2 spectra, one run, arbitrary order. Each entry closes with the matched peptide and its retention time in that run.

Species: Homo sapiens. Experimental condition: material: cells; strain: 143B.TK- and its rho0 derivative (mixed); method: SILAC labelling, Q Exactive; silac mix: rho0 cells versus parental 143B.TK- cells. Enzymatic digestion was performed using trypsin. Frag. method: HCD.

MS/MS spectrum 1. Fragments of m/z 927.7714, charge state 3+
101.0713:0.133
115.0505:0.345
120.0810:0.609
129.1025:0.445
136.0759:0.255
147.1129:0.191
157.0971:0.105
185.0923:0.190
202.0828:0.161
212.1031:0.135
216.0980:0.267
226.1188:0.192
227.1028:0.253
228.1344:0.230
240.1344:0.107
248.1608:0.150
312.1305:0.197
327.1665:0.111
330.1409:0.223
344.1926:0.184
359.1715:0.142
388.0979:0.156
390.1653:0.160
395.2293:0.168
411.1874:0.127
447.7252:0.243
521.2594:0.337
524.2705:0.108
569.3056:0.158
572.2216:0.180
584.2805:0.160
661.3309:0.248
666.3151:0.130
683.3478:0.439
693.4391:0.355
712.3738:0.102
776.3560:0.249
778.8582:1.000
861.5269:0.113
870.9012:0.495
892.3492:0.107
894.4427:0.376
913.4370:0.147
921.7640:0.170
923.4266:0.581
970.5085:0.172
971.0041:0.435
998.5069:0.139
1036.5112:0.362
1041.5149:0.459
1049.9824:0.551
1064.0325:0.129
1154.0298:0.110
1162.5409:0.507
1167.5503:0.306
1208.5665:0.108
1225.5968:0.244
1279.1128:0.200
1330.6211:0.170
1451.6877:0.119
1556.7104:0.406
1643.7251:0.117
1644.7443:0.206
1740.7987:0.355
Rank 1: (carb)-ASQKPQPNFPSPEYMIFDHEFTK
Probability correct: 99%
Explained peaks: 101.0713 immonium Q, 115.0505 b1, 120.0810 immonium F, 129.1025 y1-H2O, 136.0759 immonium Y, 147.1129 y1, 157.0971 int PS-CO, 185.0923 int PS, 202.0828 b2, 212.1031 int PN, 216.0980 int SQ, 226.1188 int PQ, 227.1028 int PE, 248.1608 y2, 312.1305 b3-H2O, 330.1409 b3, 344.1926 int SQK, 359.1715 int PNF, 390.1653 int PEY, 395.2293 y3, 411.1874 int PSPE, 447.7252 b8 2+, 521.2594 b9 2+, 524.2705 y4, 584.2805 y9 2+, 661.3309 y5, 666.3151 b6-NH3, 683.3478 b6, 776.3560 y6, 778.8582 y12 2+, 870.9012 y14 2+, 894.4427 b8, 921.7640 precursor-H2O 3+, 923.4266 y7, 1036.5112 y8, 1041.5149 b9, 1049.9824 y17 2+, 1154.0298 y19-NH3 2+, 1162.5409 y19 2+, 1167.5503 y9, 1208.5665 b11-NH3, 1225.5968 b11, 1330.6211 y10, 1451.6877 b13, 1556.7104 y12, 1740.7987 y14
Retention time: 174.7 min

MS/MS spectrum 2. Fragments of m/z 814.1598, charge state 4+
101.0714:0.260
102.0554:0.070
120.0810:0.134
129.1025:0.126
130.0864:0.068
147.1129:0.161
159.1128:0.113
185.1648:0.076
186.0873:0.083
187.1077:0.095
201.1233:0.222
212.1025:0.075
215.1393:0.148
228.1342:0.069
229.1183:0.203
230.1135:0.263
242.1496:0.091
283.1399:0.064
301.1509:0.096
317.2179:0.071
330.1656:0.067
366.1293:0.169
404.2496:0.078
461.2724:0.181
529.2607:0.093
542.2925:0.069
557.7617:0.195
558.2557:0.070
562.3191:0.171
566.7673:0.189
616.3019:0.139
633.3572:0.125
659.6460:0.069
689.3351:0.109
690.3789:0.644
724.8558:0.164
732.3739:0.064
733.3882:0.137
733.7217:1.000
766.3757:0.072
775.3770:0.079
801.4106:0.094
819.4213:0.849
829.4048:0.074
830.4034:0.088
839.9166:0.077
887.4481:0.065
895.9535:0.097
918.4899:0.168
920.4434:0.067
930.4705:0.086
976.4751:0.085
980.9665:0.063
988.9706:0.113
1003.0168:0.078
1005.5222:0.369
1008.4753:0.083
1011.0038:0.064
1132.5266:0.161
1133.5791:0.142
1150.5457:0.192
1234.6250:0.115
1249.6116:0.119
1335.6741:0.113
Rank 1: DLTQAKN(deam)GFSSVQATQLQTTQSVEGATGSAVK
Probability correct: 98%
Explained peaks: 101.0714 immonium Q, 102.0554 immonium E, 120.0810 immonium F, 129.1025 y1-H2O, 130.0864 y1-NH3, 147.1129 y1, 159.1128 y3 2+, 187.1077 int SV, 201.1233 a2, 212.1025 int TQ-H2O, 215.1393 int LT, 228.1342 int VQ, 229.1183 b2, 230.1135 int TQ, 242.1496 int QL, 283.1399 int TQA-H2O, 301.1509 int TQA, 317.2179 y3, 330.1656 b3, 404.2496 y4, 461.2724 y5, 529.2607 b5, 562.3191 y6, 566.7673 b11-H2O 2+, 616.3019 b12-H2O 2+, 633.3572 y7, 689.3351 b13 2+, 690.3789 y8, 724.8558 b14 2+, 732.3739 y15 2+, 766.3757 b15-H2O 2+, 775.3770 b15 2+, 801.4106 y9-H2O, 819.4213 y9, 829.4048 b8, 830.4034 b16-H2O 2+, 895.9535 b17 2+, 918.4899 y10, 930.4705 y19-NH3 2+, 976.4751 b9, 1003.0168 y20 2+, 1005.5222 y11, 1132.5266 b11-H2O, 1133.5791 y12, 1150.5457 b11, 1234.6250 y13, 1249.6116 b12, 1335.6741 y14
Retention time: 152.8 min